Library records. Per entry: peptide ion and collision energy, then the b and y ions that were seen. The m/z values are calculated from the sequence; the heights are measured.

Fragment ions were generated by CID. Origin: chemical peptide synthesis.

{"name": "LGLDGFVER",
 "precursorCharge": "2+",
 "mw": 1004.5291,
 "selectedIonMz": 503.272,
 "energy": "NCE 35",
 "MZ": [171.113,175.119,275.653,284.197,304.162,399.224,403.230,418.219,446.730,456.245,550.298,603.314,607.320,702.382,722.347,831.425,835.431,892.452],
 "abundance": [14.00,6.00,2.00,16.00,18.01,62.99,36.01,43.99,14.00,5.00,22.00,8.00,100.00,6.00,99.02,4.00,33.01,33.01],
 "assignment": ["b2","y1","y4++","b3","y2","b4","y3","y7++","y8++","b5","y4","b6","y5","b7","y6","b8","y7","y8"]}

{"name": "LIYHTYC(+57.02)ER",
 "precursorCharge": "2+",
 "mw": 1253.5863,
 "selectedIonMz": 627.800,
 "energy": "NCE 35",
 "MZ": [227.175,304.162,390.239,433.185,464.192,476.223,514.716,527.298,540.745,571.258,728.303,791.409,865.362,951.439,1028.425,1080.482],
 "abundance": [9.00,4.00,4.00,40.99,12.00,4.00,100.00,18.99,1.00,16.00,91.02,3.00,56.98,11.00,48.00,7.00],
 "assignment": ["b2","y2","b3","y6++","y3","b7++","y7++","b4","b8++","y8++","y5","b6","y6","b7","y7","b8"]}

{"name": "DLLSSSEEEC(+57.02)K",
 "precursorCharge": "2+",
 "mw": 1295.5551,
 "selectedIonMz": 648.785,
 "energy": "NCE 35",
 "MZ": [229.118,307.143,342.202,391.155,429.234,434.671,436.186,478.187,516.266,534.729,565.229,591.271,603.298,694.271,732.341,781.303,861.384,868.335,955.367,990.426,1068.451,1150.457],
 "abundance": [22.00,7.00,23.00,2.00,15.00,1.00,8.00,2.00,10.00,37.99,15.00,16.00,6.00,12.00,6.00,27.00,7.00,41.99,100.00,7.00,26.00,9.00],
 "assignment": ["b2","y2","b3","y6++","b4","y7++","y3","y8++","b5","y9++","y4","y10++","b6","y5","b7","y6","b8","y7","y8","b9","y9","b10"]}

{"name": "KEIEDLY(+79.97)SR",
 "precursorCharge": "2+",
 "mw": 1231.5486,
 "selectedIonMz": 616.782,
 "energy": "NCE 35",
 "MZ": [258.145,262.151,371.229,486.210,488.213,500.271,505.181,552.734,728.383,733.292,862.334,971.412,975.418,1058.444,1104.461],
 "abundance": [15.00,11.00,18.99,2.00,2.00,17.00,43.99,2.00,14.00,85.99,38.99,7.00,100.00,3.00,35.01],
 "assignment": ["b2","y2","b3","b7++","y7++","b4","y3","y8++","b6","y5","y6","b7","y7","b8","y8"]}

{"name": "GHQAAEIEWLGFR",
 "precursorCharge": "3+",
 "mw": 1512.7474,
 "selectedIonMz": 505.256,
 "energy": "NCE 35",
 "MZ": [322.187,339.690,354.177,379.209,404.211,418.698,460.753,492.293,511.738,560.793,568.280,594.263,596.791,670.325,678.372,707.347,807.415,836.390,1022.469],
 "abundance": [6.00,11.00,6.00,60.99,6.00,18.99,4.00,12.00,7.00,1.00,100.00,5.00,13.00,3.00,16.00,4.00,4.00,5.00,3.00],
 "assignment": ["y2","y5++","b7++","y3","y6++","b8++","y7++","y4","b9++","y9++","b10++","b6","b11++","b12++","y5","b7","y6","b8","b9"]}

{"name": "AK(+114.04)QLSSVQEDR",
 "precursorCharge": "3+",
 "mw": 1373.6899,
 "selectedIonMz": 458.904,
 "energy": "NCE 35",
 "MZ": [175.119,274.127,278.166,290.146,314.182,321.682,323.661,365.198,367.177,410.693,414.732,419.188,442.241,467.235,478.762,531.265,543.283,547.247,555.325,600.796,642.357,646.315,652.334,729.389,733.348,820.380,828.457],
 "abundance": [3.00,14.00,3.00,9.00,11.00,8.00,17.00,5.00,15.00,17.00,37.01,33.01,10.00,3.00,18.01,16.00,6.00,100.00,12.00,4.00,11.00,8.00,2.00,11.00,9.00,2.00,6.00],
 "assignment": ["y1","y4++","b4++","y2","b2","b5++","y5++","b6++","y6++","y7++","b7++","y3","b3","y8++","b8++","y9++","b9++","y4","b4","b10++","b5","y5","y10++","b6","y6","y7","b7"]}

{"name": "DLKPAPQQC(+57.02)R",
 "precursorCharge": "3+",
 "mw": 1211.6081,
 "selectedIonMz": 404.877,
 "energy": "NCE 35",
 "MZ": [175.119,229.118,232.108,263.155,311.682,335.150,344.663,357.213,375.711,428.708,439.740,463.208,492.756,519.755,525.303,591.267,622.356,750.414],
 "abundance": [1.00,21.00,2.00,2.00,8.00,9.00,42.99,3.00,34.01,26.00,4.00,46.00,100.00,2.00,29.00,6.00,2.00,2.00],
 "assignment": ["y1","b2","y3++","b5++","b6++","y2","y5++","b3","b7++","y7++","b8++","y3","y8++","b9++","b5","y4","b6","b7"]}

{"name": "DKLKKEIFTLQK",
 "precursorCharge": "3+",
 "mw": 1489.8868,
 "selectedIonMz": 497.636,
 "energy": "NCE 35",
 "MZ": [147.113,244.129,275.171,307.205,318.689,357.213,371.727,375.231,388.255,428.269,439.753,489.303,503.800,552.327,567.848,608.869,613.403,624.390,636.372,672.898,742.446,749.456,855.530,878.498,1002.598,1006.593],
 "abundance": [6.06,15.14,6.06,12.12,6.06,21.21,21.21,6.06,18.18,51.52,6.06,66.64,12.12,18.18,48.48,36.35,15.14,100.00,93.93,69.67,6.06,30.29,6.06,21.21,3.03,12.12],
 "assignment": ["y1","b2","y2","b5++","y5++","b3","b6++","y6++","y3","b7++","y7++","y4","y8++","b9++","y9++","b10++","b5","y10++","y5","b11++","b6","y6","b7","y7","b8","y8"]}

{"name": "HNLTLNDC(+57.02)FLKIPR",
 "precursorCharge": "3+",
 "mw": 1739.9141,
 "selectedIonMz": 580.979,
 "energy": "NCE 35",
 "MZ": [175.119,252.109,257.179,272.172,313.721,347.188,365.193,385.256,387.255,404.701,466.241,467.271,484.716,513.351,524.784,558.251,626.435,638.348,688.871,693.368,735.382,745.413,773.503,783.909,802.435,808.395,933.534,968.425,1048.561,1115.494,1162.604,1228.578,1275.688],
 "abundance": [2.00,18.01,2.00,18.99,3.00,14.00,5.00,25.00,5.00,4.00,6.00,37.01,4.00,28.00,5.00,5.00,18.99,16.00,47.00,5.00,6.00,89.01,11.00,2.00,100.00,30.00,6.00,4.00,2.00,6.00,2.00,4.00,1.00],
 "assignment": ["y1","b2","y4++","y2","y5++","b6++","b3","y3","y6++","b7++","b4","y7++","b8++","y4","y8++","b9++","y5","y10++","y11++","b6","b12++","y12++","y6","b13++","y13++","b7","y7","b8","y8","b9","y9","b10","y10"]}

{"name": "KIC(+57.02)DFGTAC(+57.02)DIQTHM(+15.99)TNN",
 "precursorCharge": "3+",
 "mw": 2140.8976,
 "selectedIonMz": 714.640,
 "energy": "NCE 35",
 "MZ": [247.104,402.217,431.180,447.213,487.722,495.187,517.244,527.228,584.742,625.250,632.246,641.284,660.769,664.312,705.313,733.293,739.804,755.837,813.338,822.381,824.366,861.352,870.851,893.419,897.884,948.408,950.867,974.436,1005.429,1007.409,1053.449,1089.463,1168.476,1281.560],
 "abundance": [3.08,3.08,3.08,1.54,1.54,1.54,7.69,4.61,16.92,6.15,24.61,24.61,4.61,20.00,16.92,12.30,1.54,13.84,1.54,6.15,12.30,12.30,1.54,10.77,13.84,60.01,6.15,3.08,100.00,21.53,3.08,3.08,7.69,4.61],
 "assignment": ["y2","b3","y7++","b8++","y8++","y4","b4","b9++","b10++","y10++","y5","b11++","y11++","b5","b12++","y6","y13++","b13++","y14++","b7","b14++","y7","y15++","b8","b15++","b16++","y16++","y8","b17++","y17++","b9","y9","b10","b11"]}

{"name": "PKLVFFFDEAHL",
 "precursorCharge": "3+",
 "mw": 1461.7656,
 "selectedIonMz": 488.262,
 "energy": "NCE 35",
 "MZ": [219.657,226.155,235.124,269.161,292.637,293.192,339.239,340.198,366.726,438.307,439.706,440.260,469.241,497.773,513.240,562.774,584.267,585.376,597.813,619.316,666.343,683.364,731.336,732.444,878.404,879.513,1025.473],
 "abundance": [3.00,4.00,3.00,5.00,5.00,4.00,3.00,15.00,68.02,15.00,22.00,32.01,100.00,7.00,9.00,9.00,89.01,60.01,2.00,5.00,18.99,16.00,62.01,74.02,7.00,7.00,1.00],
 "assignment": ["b4++","b2","y4++","y2","y5++","b5++","b3","y3","b6++","b4","y7++","b7++","y4","b8++","y8++","y9++","y5","b5","b10++","y10++","b11++","y11++","y6","b6","y7","b7","y8"]}

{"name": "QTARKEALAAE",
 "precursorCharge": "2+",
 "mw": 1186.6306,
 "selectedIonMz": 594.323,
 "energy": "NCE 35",
 "MZ": [219.098,301.151,393.217,403.219,449.759,457.252,474.256,479.769,485.277,520.796,530.293,585.347,603.298,731.393,785.426,887.495,898.510,958.532,969.548,1040.585,1059.579],
 "abundance": [9.00,3.00,4.00,3.00,4.00,5.00,1.00,6.00,16.00,75.00,40.99,100.00,2.00,3.00,18.01,5.00,2.00,2.00,11.00,6.00,3.00],
 "assignment": ["y2","b3","b7++","y4","b8++","b4","y5","y9++","b9++","b10++","y10++","b5","y6","y7","b7","y8","b8","y9","b9","b10","y10"]}

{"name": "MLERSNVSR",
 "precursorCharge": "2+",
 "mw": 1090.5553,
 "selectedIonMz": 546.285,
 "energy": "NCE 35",
 "MZ": [175.119,238.135,245.132,262.151,265.641,309.157,359.701,361.219,366.179,374.174,415.713,424.223,459.229,475.262,480.765,530.276,562.294,617.308,718.395,731.350,830.419,847.438,917.451,960.522],
 "abundance": [20.00,1.00,34.01,62.99,1.00,3.00,37.01,17.00,27.00,3.00,9.00,33.01,4.00,10.00,100.00,25.00,2.00,3.00,29.00,62.01,25.00,52.00,8.00,5.00],
 "assignment": ["y1","y4++","b2","y2","b4++","b5++","y6++","y3","b6++","b3","b7++","y7++","b8++","y4","y8++","b4","y5","b5","y6","b6","b7","y7","b8","y8"]}